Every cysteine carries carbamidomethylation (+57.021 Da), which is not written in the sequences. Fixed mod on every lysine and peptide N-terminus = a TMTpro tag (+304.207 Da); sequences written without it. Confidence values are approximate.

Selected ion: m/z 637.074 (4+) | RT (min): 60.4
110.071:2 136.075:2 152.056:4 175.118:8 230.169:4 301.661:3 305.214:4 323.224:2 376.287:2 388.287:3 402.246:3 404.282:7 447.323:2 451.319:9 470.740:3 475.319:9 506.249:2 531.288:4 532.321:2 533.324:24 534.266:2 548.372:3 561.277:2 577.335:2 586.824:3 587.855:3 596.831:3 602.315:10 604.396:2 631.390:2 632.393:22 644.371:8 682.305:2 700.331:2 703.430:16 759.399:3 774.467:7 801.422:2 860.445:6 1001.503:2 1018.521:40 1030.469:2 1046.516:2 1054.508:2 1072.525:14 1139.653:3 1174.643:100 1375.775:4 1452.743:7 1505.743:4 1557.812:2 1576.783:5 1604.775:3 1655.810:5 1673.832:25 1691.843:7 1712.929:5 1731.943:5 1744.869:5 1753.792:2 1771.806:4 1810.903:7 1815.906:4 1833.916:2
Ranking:
* VEVAAPAHRGT[+79.9663]PDTDLEVQR [0.99]
Mods: phosphorylation on T11
Formula: C99[13C]7H175N30[15N]2O38P
Calculated monoisotopic mass: 2544.2658 Da
Bond coverage: 12 of 19
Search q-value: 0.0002
Protein: Ataxin-1-like (Atxn1l, P0C7T6)
Protein positions: 318-337
Observed mass: 2544.267 Da
Order taken from the database: P6-T11, P12-D13, V18-Q19
Ion assignments:
175.118,y1
402.246,y3
531.288,y4
644.371,y5
759.399,y6
860.445,y7
1072.525,y9
1771.806,y15
404.282,b1
533.324,b2
632.393,b3
703.430,b4
774.467,b5
1054.508,y9-H2O
1505.743,y13-H3PO4
1576.783,y14-H3PO4
1673.832,y15-H3PO4
1753.792,y15-H2O
1744.869,y16-H3PO4
1815.906,y17-H3PO4
1375.775,b11-H3PO4
376.287,a1
604.396,a3
110.071,imm. H
305.214,cleaved tag

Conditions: Species: Mus musculus. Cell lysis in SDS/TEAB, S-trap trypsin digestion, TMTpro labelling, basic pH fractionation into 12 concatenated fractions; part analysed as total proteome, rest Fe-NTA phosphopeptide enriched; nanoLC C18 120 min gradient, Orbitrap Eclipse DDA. Conditions of this sample: material: chondrocytes; extract: phosphopeptide enriched (Fe-NTA); fraction: 01. Protease for the digest: trypsin.